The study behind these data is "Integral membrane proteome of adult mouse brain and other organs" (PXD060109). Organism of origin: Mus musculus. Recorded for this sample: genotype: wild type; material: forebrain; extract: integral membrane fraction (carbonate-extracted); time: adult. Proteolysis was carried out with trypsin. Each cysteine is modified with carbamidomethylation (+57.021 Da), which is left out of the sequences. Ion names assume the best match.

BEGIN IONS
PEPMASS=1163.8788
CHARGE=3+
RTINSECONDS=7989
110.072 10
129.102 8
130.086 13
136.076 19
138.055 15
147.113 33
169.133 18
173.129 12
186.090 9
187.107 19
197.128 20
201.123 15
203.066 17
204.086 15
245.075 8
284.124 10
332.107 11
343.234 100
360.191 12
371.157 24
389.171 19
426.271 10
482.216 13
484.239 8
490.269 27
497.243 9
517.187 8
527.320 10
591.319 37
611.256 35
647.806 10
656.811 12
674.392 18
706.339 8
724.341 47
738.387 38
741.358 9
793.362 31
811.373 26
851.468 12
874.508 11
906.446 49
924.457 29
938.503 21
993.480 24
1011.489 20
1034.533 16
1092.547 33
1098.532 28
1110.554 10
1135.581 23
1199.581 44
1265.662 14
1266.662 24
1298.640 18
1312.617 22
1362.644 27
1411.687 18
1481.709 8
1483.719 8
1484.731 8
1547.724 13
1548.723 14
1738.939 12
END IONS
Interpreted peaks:
147.113,y1 +K
343.234,y3 +PV
490.269,y4 +M(+15.99)
591.319,y5 +T
738.387,y6 +F
851.468,y7 +L
938.503,y8 +S
1098.532,y9 +C
1199.581,y10 +T
1362.644,y11 +Y
1547.724,y13 +GQ
482.216,b4
611.256,b5 +E
724.341,b6 +L
811.373,b7 +S
924.457,b8 +I
1011.489,b9 +S
1110.554,b10 +V
1312.617,b12 +SD
656.811,b12^2+
1411.687,b13 +V
706.339,b13^2+
129.102,y1-H2O
130.086,y1-NH3
426.271,y4-CH4SO
527.320,y5-CH4SO
674.392,y6-CH4SO
874.508,y8-CH4SO
1034.533,y9-CH4SO
1135.581,y10-CH4SO
1298.640,y11-CH4SO
1483.719,y13-CH4SO
793.362,b7-H2O
906.446,b8-H2O
993.480,b9-H2O
497.243,b9-H2O^2+
1092.547,b10-H2O
647.806,b12-H2O^2+
169.133,int. PV-CO
173.129,int. LS-CO
187.107,int. SV
197.128,int. PV
201.123,int. LS
203.066,int. SD
245.075,int. DE
332.107,int. SDE
110.072,Imm-H
136.076,Imm-Y
1484.731,y13-CH4SO iso1
1548.723,y13 iso1
Peptide candidates:
#1 ASWHELSISVSDVSLSDEGQYTCSLFTM(+15.99)PVK: 99%
Explained intensity: 85%; Bond coverage: 20 of 30; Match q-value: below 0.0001; From protein: Cell adhesion molecule 2 (Cadm2, Q8BLQ9); Protein's organism: Mus musculus; Measured neutral mass: 3488.615 Da